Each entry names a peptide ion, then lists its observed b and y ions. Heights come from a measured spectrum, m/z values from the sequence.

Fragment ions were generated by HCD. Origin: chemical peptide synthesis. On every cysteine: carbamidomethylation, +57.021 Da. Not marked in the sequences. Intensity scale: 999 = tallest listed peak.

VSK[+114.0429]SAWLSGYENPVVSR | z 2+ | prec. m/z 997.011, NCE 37
175.119 210 y1
262.151 220 y2
361.219 120 y3
429.246 70 b3
554.275 110 y10 2+
557.341 390 y5
671.383 340 y6
773.394 50 b6
800.426 120 y7
963.489 110 y8
1020.511 420 y9
1107.543 999 y10
1220.627 629 y11
1406.706 460 y12
1477.743 210 y13
1564.775 240 y14

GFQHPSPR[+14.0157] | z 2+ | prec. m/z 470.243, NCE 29
189.135 20 y1
205.097 50 b2
286.187 20 y2
304.169 140 y5 2+
333.156 30 b3
368.198 30 y6 2+
373.219 30 y3
441.733 30 y7 2+
470.272 999 y4
607.331 200 y5
735.390 40 y6

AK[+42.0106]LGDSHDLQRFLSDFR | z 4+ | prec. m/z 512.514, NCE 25
242.150 210 b2
322.187 140 y2
355.234 40 b3
478.581 10 y11 3+
507.592 210 y12 3+
527.282 20 b5
545.934 20 y13 3+
564.941 320 y14 3+
575.957 60 b15 3+
591.325 30 y9 2+
602.636 999 y15 3+
648.838 90 y10 2+
659.338 90 y16 3+
717.368 20 y11 2+
846.908 20 y14 2+

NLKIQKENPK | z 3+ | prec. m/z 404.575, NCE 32
147.113 240 y1
244.166 679 y2
358.208 230 y3
428.748 160 y7 2+
484.780 110 b8 2+
487.251 400 y4
492.795 999 y8 2+
549.338 440 y9 2+
615.346 529 y5
743.405 539 y6
856.489 490 y7

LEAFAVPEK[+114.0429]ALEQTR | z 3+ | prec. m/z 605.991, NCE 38
175.119 80 y1
243.134 539 b2
276.167 60 y2
314.171 190 b3
404.225 170 y3
461.239 20 b4
480.267 40 y7 2+
532.277 20 b5
533.268 250 y4
544.788 20 y8 2+
593.315 699 y9 2+
631.345 10 b6
642.849 40 y10 2+
646.352 320 y5
717.389 519 y6
959.527 270 y7
1088.569 170 y8
1185.622 999 y9
1284.691 50 y10
1355.728 40 y11

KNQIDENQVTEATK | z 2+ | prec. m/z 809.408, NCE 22
147.113 80 y1
243.145 70 b2
248.160 100 y2
319.198 120 y3
448.240 80 y4
484.288 110 b4
549.288 230 y5
599.315 460 b5
648.356 70 y6
728.357 100 b6
736.355 120 b13 2+
745.360 999 y13 2+
890.458 200 y8
1019.500 420 y9
1069.527 90 b9
1134.527 490 y10
1247.611 90 y11
1299.618 80 b11
1370.655 110 b12
1375.670 80 y12
1489.713 100 y13

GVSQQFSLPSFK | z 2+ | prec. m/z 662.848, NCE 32
147.113 60 y1
157.097 180 b2
244.129 50 b3
294.181 90 y2
372.188 20 b4
381.213 70 y3
413.229 10 y7 2+
478.266 999 y4
500.246 30 b5
591.350 120 y5
647.315 10 b6
678.382 290 y6
825.451 390 y7
953.509 240 y8
1081.568 30 y9
1168.600 90 y10

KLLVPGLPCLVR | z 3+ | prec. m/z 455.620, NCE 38
175.119 200 y1
242.186 20 b2
274.187 70 y2
322.681 430 y5 2+
355.270 60 b3
387.271 240 y3
454.339 220 b4
547.302 639 y4
608.413 310 b6
644.355 999 y5
721.497 50 b7
814.460 40 y7

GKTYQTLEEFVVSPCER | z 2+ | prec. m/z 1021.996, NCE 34
175.119 519 y1
186.124 549 b2
287.171 170 b3
561.245 709 y4
648.277 999 y5
747.345 609 y6
846.414 430 y7
993.482 729 y8
1122.525 679 y9
1251.567 899 y10
1364.651 619 y11
1465.699 729 y12
1593.758 360 y13